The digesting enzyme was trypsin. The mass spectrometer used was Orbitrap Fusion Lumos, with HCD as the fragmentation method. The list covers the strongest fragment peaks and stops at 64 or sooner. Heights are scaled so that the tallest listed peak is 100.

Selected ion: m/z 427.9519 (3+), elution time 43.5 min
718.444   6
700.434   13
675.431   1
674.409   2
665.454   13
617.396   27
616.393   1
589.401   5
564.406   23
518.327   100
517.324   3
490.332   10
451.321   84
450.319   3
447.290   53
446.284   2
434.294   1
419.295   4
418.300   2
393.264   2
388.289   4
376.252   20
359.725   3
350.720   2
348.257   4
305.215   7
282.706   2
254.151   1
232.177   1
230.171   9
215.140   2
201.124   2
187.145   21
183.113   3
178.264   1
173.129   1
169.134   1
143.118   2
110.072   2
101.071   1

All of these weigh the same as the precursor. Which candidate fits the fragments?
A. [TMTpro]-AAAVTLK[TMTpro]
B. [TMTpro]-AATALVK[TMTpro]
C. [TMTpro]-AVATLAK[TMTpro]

A, which is [TMTpro]-AAAVTLK[TMTpro]. b and y ions matched in the spectrum: 9 for A, 3 for B and 2 for C.

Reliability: secure
Fragment matches: 451.321: y1, 564.406: y2, 282.706: y2(2+), 665.454: y3, 376.252: b1, 447.290: b2, 518.327: b3, 617.396: b4, 718.444: b5, 434.294: y1-NH3, 700.434: b5-H2O, 348.257: a1, 419.295: a2, 490.332: a3, 589.401: a4, 173.129: int. VT-CO, 183.113: int. VT-H2O, 187.145: int. TL-CO, 201.124: int. VT, 215.140: int. TL, 305.215: tag ion